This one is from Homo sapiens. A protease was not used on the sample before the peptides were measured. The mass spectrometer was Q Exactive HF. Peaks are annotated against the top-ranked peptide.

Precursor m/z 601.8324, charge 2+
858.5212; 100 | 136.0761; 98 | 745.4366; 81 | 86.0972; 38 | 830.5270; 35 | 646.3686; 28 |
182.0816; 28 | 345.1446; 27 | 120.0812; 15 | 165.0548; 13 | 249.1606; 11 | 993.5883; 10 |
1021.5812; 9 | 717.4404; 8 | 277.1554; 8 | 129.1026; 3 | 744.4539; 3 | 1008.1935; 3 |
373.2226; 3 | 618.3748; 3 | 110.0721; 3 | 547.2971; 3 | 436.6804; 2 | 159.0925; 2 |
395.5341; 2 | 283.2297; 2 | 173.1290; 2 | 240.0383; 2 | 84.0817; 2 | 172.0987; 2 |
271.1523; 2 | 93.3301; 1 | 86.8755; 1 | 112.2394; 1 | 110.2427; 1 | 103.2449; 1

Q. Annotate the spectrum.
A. 858.5212 is b7, 136.0761 is imm(Y), 745.4366 is b6, 86.0972 is imm(L/I), 830.5270 is a7, 646.3686 is b5, 182.0816 is y1, 345.1446 is y2, 249.1606 is internal YL-CO, 993.5883 is a8, 1021.5812 is b8, 717.4404 is a6, 277.1554 is internal YL, 373.2226 is b6++, 618.3748 is a5, 547.2971 is b4, 271.1523 is b2

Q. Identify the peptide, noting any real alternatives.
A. NRYLVVLYY
Probability: 99%

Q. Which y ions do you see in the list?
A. y1 and y2.

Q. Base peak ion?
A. The ion at m/z 858.5212 is b7, corresponding to the first 7 residues (NRYLVVL), charge 1+.

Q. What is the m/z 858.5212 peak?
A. mz=858.5212; ion=b7; description=the first 7 residues (NRYLVVL), charge 1+